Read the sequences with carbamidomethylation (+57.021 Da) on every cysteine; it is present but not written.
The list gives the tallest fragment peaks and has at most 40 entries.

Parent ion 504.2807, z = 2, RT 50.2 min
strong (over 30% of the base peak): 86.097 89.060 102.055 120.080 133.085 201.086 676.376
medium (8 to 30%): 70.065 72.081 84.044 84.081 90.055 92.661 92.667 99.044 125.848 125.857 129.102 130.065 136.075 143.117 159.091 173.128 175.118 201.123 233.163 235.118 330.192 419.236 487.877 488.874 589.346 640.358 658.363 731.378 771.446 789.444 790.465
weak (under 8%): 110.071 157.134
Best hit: HPLALGSLEA
Conf.: very strong, 99%
Modified residues: none
Error: +2.1 ppm
Explained intensity: 46%
Cleavages seen: 5 of 9
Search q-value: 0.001
Measured neutral mass: 1006.547 Da
Stretches of unproven order: H1-P2, L3-A4, L5-G6, L8-E9
Assignments: imm. P = 70.065, imm. E-H2O = 84.044, imm. L/I = 86.097, y1 = 90.055, imm. E = 102.055, imm. H = 110.071, y2-H2O = 201.086, b2 = 235.118, b3-H2O = 330.192, b4 = 419.236, b6 = 589.346, b7-H2O = 658.363, b7 = 676.376, b8-H2O = 771.446

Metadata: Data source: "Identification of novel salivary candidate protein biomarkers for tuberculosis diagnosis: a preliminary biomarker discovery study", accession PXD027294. Organism: Homo sapiens. Recorded for this sample: material: saliva. Protease used: trypsin. Tandem mass spectra were obtained on Q Exactive by means of HCD fragmentation.